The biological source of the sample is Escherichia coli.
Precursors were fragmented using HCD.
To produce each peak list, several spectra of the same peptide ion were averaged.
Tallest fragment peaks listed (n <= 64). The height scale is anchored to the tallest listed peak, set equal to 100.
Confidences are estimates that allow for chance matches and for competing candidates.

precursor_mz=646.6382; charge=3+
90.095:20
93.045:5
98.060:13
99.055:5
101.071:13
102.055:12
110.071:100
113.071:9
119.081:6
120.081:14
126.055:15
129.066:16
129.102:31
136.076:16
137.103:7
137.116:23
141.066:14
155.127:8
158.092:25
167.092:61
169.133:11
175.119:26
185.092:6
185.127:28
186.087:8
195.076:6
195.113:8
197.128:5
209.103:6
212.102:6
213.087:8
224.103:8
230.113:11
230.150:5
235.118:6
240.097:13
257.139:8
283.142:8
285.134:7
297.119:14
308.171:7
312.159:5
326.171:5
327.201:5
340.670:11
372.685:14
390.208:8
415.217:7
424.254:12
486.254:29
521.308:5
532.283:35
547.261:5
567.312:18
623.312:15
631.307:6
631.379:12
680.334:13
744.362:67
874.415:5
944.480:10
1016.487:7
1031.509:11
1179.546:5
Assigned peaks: {"b5 2+": 283.14, "b2-H2O": 240.10, "b3-H2O": 297.12, "b5-H2O": 547.26, "a1": 102.06, "a2": 230.11, "internal GLH": 308.17, "imm Q": 101.07, "imm H": 110.07, "imm F": 120.08, "imm Y": 136.08}
Candidates, best first:
  EQGLHFYAAGHH[Carbamidomethyl]ATER[Carbamidomethyl] | 0.25
  EQGLHFYAAGH[Carbamidomethyl]HATER[Carbamidomethyl] | 0.25
  AGGYLTDGTELHDTNFAR | 0.10
  EQGLHFYAAGHHATE[Carbamidomethyl]R[Carbamidomethyl] | 0.05
  anything else | 0.35